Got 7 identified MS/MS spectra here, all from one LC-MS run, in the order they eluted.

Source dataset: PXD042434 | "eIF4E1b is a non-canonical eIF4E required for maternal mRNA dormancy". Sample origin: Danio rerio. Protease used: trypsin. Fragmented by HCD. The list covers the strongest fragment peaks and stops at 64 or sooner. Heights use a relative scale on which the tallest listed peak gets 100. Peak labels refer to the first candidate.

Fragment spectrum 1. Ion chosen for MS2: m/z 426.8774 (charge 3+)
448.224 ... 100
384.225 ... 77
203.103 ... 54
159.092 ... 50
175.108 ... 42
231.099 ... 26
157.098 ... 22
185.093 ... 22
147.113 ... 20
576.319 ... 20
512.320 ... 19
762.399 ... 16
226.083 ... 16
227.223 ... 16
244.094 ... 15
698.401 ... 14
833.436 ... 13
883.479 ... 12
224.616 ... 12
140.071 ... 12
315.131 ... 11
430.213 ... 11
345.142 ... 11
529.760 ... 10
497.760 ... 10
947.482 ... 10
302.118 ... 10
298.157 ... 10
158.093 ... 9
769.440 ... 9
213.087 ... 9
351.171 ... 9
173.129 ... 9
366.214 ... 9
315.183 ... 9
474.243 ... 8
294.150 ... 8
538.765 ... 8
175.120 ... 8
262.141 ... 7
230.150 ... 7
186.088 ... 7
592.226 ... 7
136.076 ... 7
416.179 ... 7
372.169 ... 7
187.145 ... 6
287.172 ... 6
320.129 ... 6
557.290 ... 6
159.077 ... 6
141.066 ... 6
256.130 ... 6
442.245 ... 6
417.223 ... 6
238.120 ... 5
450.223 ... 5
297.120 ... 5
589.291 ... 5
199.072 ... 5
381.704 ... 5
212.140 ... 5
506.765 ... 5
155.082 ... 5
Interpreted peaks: {"y4": 448.224, "y4-CH4SO": 384.225, "b2": 203.103, "immonium W": 159.092, "a2": 175.108, "int. TE": 231.099, "b2-H2O": 185.093, "y1": 147.113, "y5": 576.319, "y5-CH4SO": 512.320, "y6": 762.399, "int. EN-H2O": 226.083, "int. EN": 244.094, "y6-CH4SO": 698.401, "y7": 833.436, "y8-CH4SO": 883.479, "y4 2+": 224.616, "int. ENA": 315.131, "y4-H2O": 430.213, "int. TEN": 345.142, "y9-H2O 2+": 529.760, "y8": 947.482, "int. PGM[+15.9949]": 302.118, "int. NA-CO": 158.093, "y7-CH4SO": 769.440, "int. TE-H2O": 213.087, "y3": 351.171, "int. WK": 315.183, "y8 2+": 474.243, "y2": 294.150, "y9 2+": 538.765, "y2-CH4SO": 230.150, "int. NA": 186.088, "int. TENA": 416.179, "int. NAW": 372.169, "y3-CH4SO": 287.172, "y10-CH4SO 2+": 557.290, "y8-CH4SO 2+": 442.245, "y7 2+": 417.223, "int. ENA-H2O": 297.120, "y10 2+": 589.291, "y6 2+": 381.704, "y9-CH4SO 2+": 506.765, "int. PG": 155.082}
Assignment: TTENAWKPGM[+15.9949]K
Reliability: 0.99
Competing matches: -
Share of listed intensity explained: 82%; Taxon: Danio rerio; Precursor neutral mass: 1277.610 Da; Residues whose order the peaks leave open: none

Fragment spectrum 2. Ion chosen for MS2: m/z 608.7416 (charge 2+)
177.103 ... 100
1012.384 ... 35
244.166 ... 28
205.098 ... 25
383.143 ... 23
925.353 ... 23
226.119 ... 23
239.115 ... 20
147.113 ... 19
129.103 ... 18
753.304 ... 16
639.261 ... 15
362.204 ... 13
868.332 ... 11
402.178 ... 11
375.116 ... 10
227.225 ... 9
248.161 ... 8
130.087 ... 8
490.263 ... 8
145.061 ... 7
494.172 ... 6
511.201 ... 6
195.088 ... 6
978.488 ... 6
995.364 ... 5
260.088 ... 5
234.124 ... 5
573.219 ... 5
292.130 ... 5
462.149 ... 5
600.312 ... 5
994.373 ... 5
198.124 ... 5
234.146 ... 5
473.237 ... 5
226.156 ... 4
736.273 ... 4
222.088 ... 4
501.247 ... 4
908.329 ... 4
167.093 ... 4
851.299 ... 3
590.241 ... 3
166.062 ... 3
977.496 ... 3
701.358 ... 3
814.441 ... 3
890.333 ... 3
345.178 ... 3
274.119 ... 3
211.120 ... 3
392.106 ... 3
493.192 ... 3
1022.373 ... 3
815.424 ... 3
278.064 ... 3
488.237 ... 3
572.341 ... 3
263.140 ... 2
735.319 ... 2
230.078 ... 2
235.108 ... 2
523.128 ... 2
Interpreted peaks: {"a2": 177.103, "y9": 1012.384, "b2": 205.098, "y8": 925.353, "y1": 147.113, "y1-H2O": 129.103, "y6": 753.304, "y5": 639.261, "y3": 362.204, "y7": 868.332, "y2": 248.161, "y1-NH3": 130.087, "y4": 490.263, "int. SG": 145.061, "y9-NH3": 995.364, "int. SGD": 260.088, "b3": 292.130, "y9-H2O": 994.373, "y4-NH3": 473.237, "y6-NH3": 736.273, "y8-NH3": 908.329, "y7-NH3": 851.299, "y3-NH3": 345.178, "b3-H2O": 274.119, "int. NC[+45.9877]Q": 392.106, "int. C[+45.9877]Q": 278.064, "int. DN": 230.078, "int. FS": 235.108}
Assignment: GFSGDNC[+45.9877]QNTK
Reliability: 0.90
Competing matches: -
Taxon: Danio rerio; Precursor neutral mass: 1215.469 Da

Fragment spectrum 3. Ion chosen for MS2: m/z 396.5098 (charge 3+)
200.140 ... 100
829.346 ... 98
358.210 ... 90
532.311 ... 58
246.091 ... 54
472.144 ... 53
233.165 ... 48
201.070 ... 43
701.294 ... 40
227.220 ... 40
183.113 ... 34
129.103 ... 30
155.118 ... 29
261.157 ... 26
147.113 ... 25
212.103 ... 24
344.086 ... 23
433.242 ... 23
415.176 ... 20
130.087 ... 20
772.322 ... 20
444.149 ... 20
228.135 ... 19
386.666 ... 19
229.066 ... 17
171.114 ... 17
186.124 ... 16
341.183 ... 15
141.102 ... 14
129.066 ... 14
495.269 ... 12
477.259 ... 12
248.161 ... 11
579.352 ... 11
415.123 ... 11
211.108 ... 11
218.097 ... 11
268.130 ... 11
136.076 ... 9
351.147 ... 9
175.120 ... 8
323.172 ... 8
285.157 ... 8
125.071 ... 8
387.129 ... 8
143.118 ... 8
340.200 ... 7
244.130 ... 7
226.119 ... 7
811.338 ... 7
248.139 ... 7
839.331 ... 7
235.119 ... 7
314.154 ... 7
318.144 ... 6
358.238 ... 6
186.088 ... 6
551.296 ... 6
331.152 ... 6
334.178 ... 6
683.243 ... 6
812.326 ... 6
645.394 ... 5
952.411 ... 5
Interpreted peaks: {"y8": 829.346, "y3": 358.210, "b2": 246.091, "y6": 701.294, "y1-H2O": 129.103, "y2": 261.157, "y1": 147.113, "int. GC[+45.9877]H": 344.086, "y8 2+": 415.176, "y1-NH3": 130.087, "y7": 772.322, "y7 2+": 386.666, "b2-NH3": 229.066, "y3-NH3": 341.183, "y4": 495.269, "y4-H2O": 477.259, "int. AGC[+45.9877]H": 415.123, "a2": 218.097, "y6 2+": 351.147, "int. NIG": 285.157, "y3-H2O": 340.200, "y2-NH3": 244.130, "y4 2+": 248.139, "int. GAG": 186.088, "y8-NH3": 812.326}
Assignment: MNIGAGC[+45.9877]HPNK
Reliability: 0.90
Competing matches: -
Taxon: Danio rerio; Precursor neutral mass: 1186.508 Da

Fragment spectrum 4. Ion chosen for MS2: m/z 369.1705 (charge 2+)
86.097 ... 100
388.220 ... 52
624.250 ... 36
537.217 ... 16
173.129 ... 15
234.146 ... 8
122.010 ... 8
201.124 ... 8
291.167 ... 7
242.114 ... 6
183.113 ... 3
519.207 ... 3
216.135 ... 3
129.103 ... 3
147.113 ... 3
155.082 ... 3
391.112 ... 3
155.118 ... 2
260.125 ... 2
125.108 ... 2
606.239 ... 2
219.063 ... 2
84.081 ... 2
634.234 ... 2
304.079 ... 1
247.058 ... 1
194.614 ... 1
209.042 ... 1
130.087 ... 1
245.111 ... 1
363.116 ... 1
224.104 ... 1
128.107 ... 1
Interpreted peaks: {"immonium L/I": 86.097, "y4": 388.220, "y6": 624.250, "y5": 537.217, "a2": 173.129, "y2": 234.146, "b2": 201.124, "y3": 291.167, "int. PGS": 242.114, "b2-H2O": 183.113, "y5-H2O": 519.207, "y2-H2O": 216.135, "y1-H2O": 129.103, "y1": 147.113, "int. PG": 155.082, "int. SC[+45.9877]PG": 391.112, "y6-H2O": 606.239, "int. C[+45.9877]P-CO": 219.063, "immonium K-NH3": 84.081, "int. C[+45.9877]PG": 304.079, "int. C[+45.9877]P": 247.058, "y4 2+": 194.614, "y1-NH3": 130.087, "int. PGS-H2O": 224.104}
Assignment: LSC[+45.9877]PGSK
Reliability: 0.90
Competing matches: -
Taxon: Danio rerio; Precursor neutral mass: 736.326 Da

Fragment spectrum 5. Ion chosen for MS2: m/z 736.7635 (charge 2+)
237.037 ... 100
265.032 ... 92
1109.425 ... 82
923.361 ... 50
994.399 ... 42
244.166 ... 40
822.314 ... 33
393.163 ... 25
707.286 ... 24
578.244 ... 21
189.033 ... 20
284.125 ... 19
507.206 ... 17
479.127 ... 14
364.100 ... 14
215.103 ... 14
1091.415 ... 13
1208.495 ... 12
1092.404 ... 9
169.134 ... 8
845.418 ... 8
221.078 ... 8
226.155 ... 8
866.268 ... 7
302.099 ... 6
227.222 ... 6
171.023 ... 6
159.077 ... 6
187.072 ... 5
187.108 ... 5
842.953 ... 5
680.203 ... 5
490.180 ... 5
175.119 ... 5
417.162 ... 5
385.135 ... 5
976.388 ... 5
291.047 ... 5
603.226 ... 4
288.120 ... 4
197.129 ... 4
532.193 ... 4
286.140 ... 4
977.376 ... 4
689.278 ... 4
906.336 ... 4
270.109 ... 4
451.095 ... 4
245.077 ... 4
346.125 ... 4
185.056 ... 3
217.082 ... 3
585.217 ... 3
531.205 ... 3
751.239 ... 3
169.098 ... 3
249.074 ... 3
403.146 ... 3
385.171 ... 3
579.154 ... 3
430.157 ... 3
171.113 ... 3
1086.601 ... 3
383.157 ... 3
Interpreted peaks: {"a2": 237.037, "b2": 265.032, "y10": 1109.425, "y8": 923.361, "y9": 994.399, "y2": 244.166, "y7": 822.314, "y3": 393.163, "y6": 707.286, "y5": 578.244, "y4": 507.206, "b4": 479.127, "b3": 364.100, "int. VD": 215.103, "y10-H2O": 1091.415, "y11": 1208.495, "y10-NH3": 1092.404, "int. C[+45.9877]V-CO": 221.078, "y2-H2O": 226.155, "int. DA-CO": 159.077, "int. DA": 187.072, "int. VD-CO": 187.108, "y4-NH3": 490.180, "int. ATDE": 417.162, "y9-H2O": 976.388, "int. DAT": 288.120, "int. VDA": 286.140, "y9-NH3": 977.376, "y6-H2O": 689.278, "y8-NH3": 906.336, "int. DAT-H2O": 270.109, "int. DE": 245.077, "int. TDE": 346.125, "int. TD": 217.082, "int. C[+45.9877]V": 249.074, "y7-NH3 2+": 403.146, "int. DEAN": 430.157}
Assignment: DC[+45.9877]VDATDEANC[+45.9877]PK
Reliability: 0.90
Competing matches: -
Taxon: Danio rerio; Precursor neutral mass: 1471.512 Da

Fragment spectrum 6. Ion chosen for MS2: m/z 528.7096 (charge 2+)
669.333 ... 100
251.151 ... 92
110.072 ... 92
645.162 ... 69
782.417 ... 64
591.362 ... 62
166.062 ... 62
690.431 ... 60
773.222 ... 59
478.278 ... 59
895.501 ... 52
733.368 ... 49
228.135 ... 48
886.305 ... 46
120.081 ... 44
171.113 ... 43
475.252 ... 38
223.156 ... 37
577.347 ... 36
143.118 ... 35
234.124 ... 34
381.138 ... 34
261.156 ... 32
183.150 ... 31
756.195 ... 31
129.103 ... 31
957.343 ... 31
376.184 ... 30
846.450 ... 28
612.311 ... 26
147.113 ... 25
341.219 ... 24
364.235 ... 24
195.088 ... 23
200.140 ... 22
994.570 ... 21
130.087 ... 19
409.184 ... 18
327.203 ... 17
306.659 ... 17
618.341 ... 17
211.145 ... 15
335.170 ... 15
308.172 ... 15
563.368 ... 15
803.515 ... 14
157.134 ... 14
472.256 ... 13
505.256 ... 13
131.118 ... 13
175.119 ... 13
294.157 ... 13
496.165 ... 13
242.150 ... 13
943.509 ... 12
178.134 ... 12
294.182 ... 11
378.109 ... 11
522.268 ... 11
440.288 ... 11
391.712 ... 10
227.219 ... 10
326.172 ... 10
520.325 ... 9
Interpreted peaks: {"y5": 645.162, "y6": 773.222, "y7": 886.305, "b2": 171.113, "a2": 143.118, "y3": 381.138, "y6-NH3": 756.195, "y8": 957.343, "y1": 175.119, "y4": 496.165, "y6-H2O 2+": 378.109}
Assignment: VALQC[+45.9877]DC[+45.9877]GR
Reliability: 0.90
Competing matches: -
Taxon: Danio rerio; Precursor neutral mass: 1055.405 Da
Probable co-eluting peptide: IHINLVIIGHVDGGK, 3+, precursor 528.98. Ions: y1 147.113, b2 251.151, y3 261.156, b3 364.235, y4 376.184, y5 475.252, b4 478.278, b5 591.362, y6 612.311, y7 669.333, b6 690.431, y8 782.417, b7 803.515, y9 895.501, y10 994.570

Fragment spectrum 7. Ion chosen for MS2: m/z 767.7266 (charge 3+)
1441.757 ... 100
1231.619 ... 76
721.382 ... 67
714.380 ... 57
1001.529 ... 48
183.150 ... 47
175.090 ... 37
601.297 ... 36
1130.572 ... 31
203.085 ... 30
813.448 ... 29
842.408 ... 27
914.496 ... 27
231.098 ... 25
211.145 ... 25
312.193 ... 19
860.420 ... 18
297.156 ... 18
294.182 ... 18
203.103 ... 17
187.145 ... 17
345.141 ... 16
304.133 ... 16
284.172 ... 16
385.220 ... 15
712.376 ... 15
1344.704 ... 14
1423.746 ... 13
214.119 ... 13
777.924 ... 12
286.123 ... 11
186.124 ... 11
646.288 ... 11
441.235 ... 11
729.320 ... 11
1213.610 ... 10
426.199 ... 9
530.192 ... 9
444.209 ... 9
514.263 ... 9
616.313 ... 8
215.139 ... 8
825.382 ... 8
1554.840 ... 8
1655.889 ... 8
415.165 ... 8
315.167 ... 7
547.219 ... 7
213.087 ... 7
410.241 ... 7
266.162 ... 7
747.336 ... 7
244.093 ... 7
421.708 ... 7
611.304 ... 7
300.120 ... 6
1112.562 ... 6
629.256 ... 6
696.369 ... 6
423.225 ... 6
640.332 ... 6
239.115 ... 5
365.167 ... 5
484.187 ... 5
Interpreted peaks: {"y13": 1441.757, "y11": 1231.619, "y13 2+": 721.382, "y6": 714.380, "y9": 1001.529, "int. LP-CO": 183.150, "a2": 175.090, "y5": 601.297, "y10": 1130.572, "b2": 203.085, "y7": 813.448, "b8-H2O": 842.408, "y8": 914.496, "int. TE": 231.098, "int. LP": 211.145, "int. TLP": 312.193, "b8": 860.420, "int. NVT-H2O": 297.156, "int. TLP-H2O": 294.182, "int. TE-CO": 203.103, "int. TL-CO": 187.145, "int. TEN": 345.141, "b3": 304.133, "y2": 284.172, "y3": 385.220, "y13-H2O 2+": 712.376, "y12": 1344.704, "y13-H2O": 1423.746, "int. NV": 214.119, "y14 2+": 777.924, "b3-H2O": 286.123, "int. NV-CO": 186.124, "b6": 646.288, "int. PITE": 441.235, "b7-H2O": 729.320, "y11-H2O": 1213.610, "b5-NH3": 530.192, "int. TENV": 444.209, "y4": 514.263, "y11 2+": 616.313, "int. TL": 215.139, "y14": 1554.840, "y15": 1655.889, "b4-H2O": 415.165, "int. NVT": 315.167, "b5": 547.219, "int. TE-H2O": 213.087, "y2-H2O": 266.162, "b7": 747.336, "int. EN": 244.093, "y10-H2O": 1112.562, "b6-NH3": 629.256, "y6-H2O": 696.369, "int. TH": 239.115}
Assignment: MATENVTLPITESTVLSETHK
Reliability: 0.99
Competing matches: -
Share of listed intensity explained: 94%; Precursor neutral mass: 2300.158 Da; Residues whose order the peaks leave open: M1-A2, E4-N5, H20-K21